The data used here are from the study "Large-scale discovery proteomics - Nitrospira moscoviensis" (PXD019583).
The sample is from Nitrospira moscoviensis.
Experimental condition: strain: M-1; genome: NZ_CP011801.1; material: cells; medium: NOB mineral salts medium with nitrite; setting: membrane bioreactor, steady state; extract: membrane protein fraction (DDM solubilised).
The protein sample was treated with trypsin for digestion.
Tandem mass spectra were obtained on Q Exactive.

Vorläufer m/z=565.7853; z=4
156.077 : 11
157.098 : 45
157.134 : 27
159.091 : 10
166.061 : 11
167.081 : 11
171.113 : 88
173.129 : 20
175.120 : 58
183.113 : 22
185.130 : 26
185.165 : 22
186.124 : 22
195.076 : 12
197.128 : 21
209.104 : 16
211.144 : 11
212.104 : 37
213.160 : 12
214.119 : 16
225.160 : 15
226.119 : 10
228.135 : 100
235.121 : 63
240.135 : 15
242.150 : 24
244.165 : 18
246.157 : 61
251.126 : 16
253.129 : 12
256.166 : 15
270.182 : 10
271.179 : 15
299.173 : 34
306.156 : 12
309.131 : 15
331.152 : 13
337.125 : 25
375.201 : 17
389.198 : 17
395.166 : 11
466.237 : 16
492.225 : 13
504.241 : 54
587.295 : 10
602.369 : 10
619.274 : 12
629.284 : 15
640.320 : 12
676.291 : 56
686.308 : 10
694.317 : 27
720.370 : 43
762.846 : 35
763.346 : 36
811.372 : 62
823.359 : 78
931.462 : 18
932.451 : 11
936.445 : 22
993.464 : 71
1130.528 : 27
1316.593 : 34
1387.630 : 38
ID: IGVAALNPHAGEHGLFGDEEAR (confidence 0.99)
Molecular formula: C98H150N30O32
Precursor mass error: +3.9 ppm
Intensity explained: 71%
Backbone bonds with an ion: 16 of 21
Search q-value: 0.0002
Organism: Nitrospira moscoviensis
Stretches of unproven order: I1-G2, A4-N7, G11-E12
Peak annotations: 228.135 [internal-LN], 171.113 [b2], 823.359 [y7], 993.464 [y9], 235.121 [internal-PH], 811.372 [y15 2+], 246.157 [y2], 175.120 [y1], 676.291 [y6], 504.241 [y4], 157.098 [internal-GV], 1387.630 [y13], 212.104 [internal-NP], 763.346 [y14 2+ isotope], 762.846 [y14 2+], 299.173 [internal-ALN], 1316.593 [y12], 157.134 [internal-AL-CO], 694.317 [y13 2+], 1130.528 [y10], 185.130 [internal-AL], 242.150 [internal-VAA], 936.445 [y8], 375.201 [y3], 209.104 [internal-HA], 256.166 [internal-AAL], 629.284 [internal-PHAGEH], 492.225 [internal-PHAGE], 306.156 [internal-PHA], 619.274 [y5], 395.166 [internal-HAGE], 270.182 [b3]